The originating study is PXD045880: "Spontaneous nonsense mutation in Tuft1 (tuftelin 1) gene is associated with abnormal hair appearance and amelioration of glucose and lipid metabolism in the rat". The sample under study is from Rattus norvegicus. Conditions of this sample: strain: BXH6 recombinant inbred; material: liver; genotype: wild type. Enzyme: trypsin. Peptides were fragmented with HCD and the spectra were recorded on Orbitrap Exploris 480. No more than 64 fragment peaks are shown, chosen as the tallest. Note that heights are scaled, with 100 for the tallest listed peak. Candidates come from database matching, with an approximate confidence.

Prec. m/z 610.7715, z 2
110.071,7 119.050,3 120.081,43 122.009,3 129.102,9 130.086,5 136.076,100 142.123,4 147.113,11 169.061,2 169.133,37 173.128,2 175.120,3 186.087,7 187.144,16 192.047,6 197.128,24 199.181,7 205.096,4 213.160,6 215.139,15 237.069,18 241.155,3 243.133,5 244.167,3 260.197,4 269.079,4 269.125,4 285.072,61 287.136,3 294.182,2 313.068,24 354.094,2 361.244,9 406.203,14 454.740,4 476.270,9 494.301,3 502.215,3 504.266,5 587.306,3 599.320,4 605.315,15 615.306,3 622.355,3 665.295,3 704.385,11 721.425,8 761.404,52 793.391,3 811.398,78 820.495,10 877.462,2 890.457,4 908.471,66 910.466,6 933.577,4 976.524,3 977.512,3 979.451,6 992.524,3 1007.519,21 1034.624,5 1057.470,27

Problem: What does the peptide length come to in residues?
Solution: Length: 10 residues.

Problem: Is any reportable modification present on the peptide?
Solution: Modified: yes (methylthio (MMTS) blocking on C2).

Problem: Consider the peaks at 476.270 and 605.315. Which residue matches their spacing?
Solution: Between the peaks lies a gap of 129.045, matching glutamate (E), for which the residue mass is 129.043.

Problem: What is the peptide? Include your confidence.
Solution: YC(mmts)FGVEDTLK
P(correct): 99%

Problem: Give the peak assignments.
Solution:
ion	m/z
imm. Y	136.076
y8	908.471
a2	285.072
y7	761.404
imm. F	120.081
y9	1057.470
int TL-H2O	197.128
b2	313.068
int TL-CO	187.144
y5	605.315
int TL	215.139
y1	147.113
y6	704.385
y3	361.244
y1-H2O	129.102
y4	476.270
y1-NH3	130.086
int FG	205.096
y2	260.197
y8++	454.740
y8-H2O	890.457
y5-H2O	587.306
int C(mmts)FG	354.094

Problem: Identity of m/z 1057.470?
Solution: The signal at m/z 1057.470 is annotated y9: the last 9 residues (CFGVEDTLK), charge 1+.